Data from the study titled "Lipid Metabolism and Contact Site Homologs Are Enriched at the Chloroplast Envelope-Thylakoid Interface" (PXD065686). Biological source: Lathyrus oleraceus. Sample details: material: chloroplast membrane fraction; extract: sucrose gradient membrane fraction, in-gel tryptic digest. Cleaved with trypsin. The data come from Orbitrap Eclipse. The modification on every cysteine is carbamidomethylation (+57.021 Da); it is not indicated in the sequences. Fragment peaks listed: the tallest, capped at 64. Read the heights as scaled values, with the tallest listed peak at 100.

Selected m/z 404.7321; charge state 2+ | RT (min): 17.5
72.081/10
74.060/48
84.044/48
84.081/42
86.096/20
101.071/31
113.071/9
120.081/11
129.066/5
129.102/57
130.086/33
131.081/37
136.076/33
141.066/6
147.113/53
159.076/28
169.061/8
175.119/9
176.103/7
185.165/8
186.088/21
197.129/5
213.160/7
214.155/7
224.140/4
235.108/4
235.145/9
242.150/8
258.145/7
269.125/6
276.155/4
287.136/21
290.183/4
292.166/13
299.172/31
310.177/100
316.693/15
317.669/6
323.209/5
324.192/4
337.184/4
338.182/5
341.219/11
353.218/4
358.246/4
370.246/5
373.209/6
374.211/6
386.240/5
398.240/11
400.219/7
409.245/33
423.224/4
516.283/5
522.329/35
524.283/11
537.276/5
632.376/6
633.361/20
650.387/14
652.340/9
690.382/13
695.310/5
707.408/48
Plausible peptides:
#1 TGQLVYK, probability 0.50
#2 TGQIVYK, probability 0.50
The I/L forms fit the peaks equally well.
Precursor neutral mass: 807.450 Da
Peak labels for the leading candidate:
- y(1), 147.113
- y(2), 310.177
- y(3), 409.245
- y(4), 522.329
- y(5), 650.387
- y(6), 707.408
- b(2), 159.076
- b(3), 287.136
- b(4), 400.219
- y(1)-18, 129.102
- y(1)-17, 130.086
- y(2)-18, 292.166
- y(5)-17, 633.361
- y(6)-17, 690.382
- b(2)-18, 141.066
- b(3)-18, 269.125
- a(1), 74.060
- a(2), 131.081
- int. LV-28, 185.165
- int. GQ, 186.088
- int. LV, 213.160
- int. QL-28, 214.155
- int. QL, 242.150
- int. GQL, 299.172
- int. QLV, 341.219
- int. GQLV, 398.240
- immonium V, 72.081
- immonium Q-17, 84.044
- immonium K-17, 84.081
- immonium L/I, 86.096
- immonium Q, 101.071
- immonium Y, 136.076